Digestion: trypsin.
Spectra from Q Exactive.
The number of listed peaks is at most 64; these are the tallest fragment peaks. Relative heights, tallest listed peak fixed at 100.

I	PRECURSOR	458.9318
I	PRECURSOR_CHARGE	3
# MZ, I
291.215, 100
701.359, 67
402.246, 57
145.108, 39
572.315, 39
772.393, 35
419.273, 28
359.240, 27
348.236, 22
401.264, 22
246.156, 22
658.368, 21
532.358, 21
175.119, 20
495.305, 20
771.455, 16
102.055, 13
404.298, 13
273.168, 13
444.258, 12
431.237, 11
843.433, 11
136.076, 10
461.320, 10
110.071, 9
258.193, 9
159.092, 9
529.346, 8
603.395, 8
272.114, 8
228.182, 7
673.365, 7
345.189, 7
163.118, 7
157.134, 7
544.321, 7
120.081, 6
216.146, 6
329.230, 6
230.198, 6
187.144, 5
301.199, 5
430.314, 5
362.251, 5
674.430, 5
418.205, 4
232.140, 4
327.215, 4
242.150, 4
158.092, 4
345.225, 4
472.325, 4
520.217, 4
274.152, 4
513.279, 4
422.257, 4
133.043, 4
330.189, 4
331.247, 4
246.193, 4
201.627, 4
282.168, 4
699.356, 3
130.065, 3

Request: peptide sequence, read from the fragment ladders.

Neutral mass 1373.774 Da (precursor m/z 458.9318, 3+).

Stepping through the y ions from the C-terminus, beginning from water plus a proton (19.018):
y1 291.215: +272.197 = K(+144.10)
y2 419.273: +128.058 = Q
y3 532.358: +113.085 = L/I
y4 603.395: +71.037 = A
y5 674.430: +71.035 = A
MH+ minus the last y ion: 700.35 = a gap, left open

b series, N-terminal residue first, counted from a proton (1.007):
b1 273.168: +272.161 = Q with the terminal +144.10
b2 330.189: +57.021 = G
b4 572.315: +242.126 = perhaps E + L/I (order unknown)
b5 701.359: +129.044 = E
b6 772.393: +71.034 = A
b7 843.433: +71.040 = A
How far from the last b ion to MH+ minus water? 513.34 = a gap, left open

What the steps support is [iTRAQ4plex]-QG[gap 242.126]EAALQK[iTRAQ4plex]; they leave the rest open. L is written for L/I.

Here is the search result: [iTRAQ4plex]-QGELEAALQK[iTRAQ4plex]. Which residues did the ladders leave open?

EL accounts for the 242.126 gap (calc. 242.127).
The peptide's calculated mass is 1373.776 Da.

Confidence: 99%
Peak assignments: E immonium 102.055; cleaved tag 145.108; y2-NH3++ 201.627; internal-LQ 242.150; b1 273.168; y1 291.215; b2 330.189; y2-H2O 401.264; y2 419.273; a3 431.237; y3 532.358; a4 544.321; b4 572.315; y4 603.395; a5 673.365; y5 674.430; b5 701.359; b6 772.393; b7 843.433